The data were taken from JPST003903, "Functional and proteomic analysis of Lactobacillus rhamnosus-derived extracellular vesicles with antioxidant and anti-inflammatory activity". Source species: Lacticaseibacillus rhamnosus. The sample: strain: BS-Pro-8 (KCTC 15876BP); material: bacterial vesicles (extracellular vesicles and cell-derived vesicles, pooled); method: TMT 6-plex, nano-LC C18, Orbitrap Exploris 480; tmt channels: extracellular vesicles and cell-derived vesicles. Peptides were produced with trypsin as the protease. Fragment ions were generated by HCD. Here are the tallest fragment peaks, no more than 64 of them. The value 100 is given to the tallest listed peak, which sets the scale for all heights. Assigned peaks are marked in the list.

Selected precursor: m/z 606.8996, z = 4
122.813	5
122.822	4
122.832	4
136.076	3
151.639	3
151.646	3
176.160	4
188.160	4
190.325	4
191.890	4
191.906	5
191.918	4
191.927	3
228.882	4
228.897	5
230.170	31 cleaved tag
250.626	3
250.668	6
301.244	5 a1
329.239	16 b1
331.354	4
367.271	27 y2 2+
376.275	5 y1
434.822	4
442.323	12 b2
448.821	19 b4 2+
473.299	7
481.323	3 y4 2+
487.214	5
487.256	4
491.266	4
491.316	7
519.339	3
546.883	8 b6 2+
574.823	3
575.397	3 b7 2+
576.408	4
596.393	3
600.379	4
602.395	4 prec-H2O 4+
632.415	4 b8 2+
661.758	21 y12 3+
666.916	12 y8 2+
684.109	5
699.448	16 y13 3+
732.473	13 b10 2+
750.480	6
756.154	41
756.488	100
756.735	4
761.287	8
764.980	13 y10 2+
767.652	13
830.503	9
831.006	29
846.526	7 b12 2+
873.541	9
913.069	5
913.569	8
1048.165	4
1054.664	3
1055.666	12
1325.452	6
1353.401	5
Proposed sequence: [TMT6plex]-VLPK[TMT6plex]PVGNVTIDK[TMT6plex]K[TMT6plex] - 0.99
Mods: a TMT 6/10/11-plex tag on the N-terminus, a TMT 6/10/11-plex tag on K4, a TMT 6/10/11-plex tag on K13 and a TMT 6/10/11-plex tag on K14
Explained intensity: 36%
Observed mass: 2423.569 Da
Order taken from the database: P3-K4, P5-V6, V9-T10, I11-D12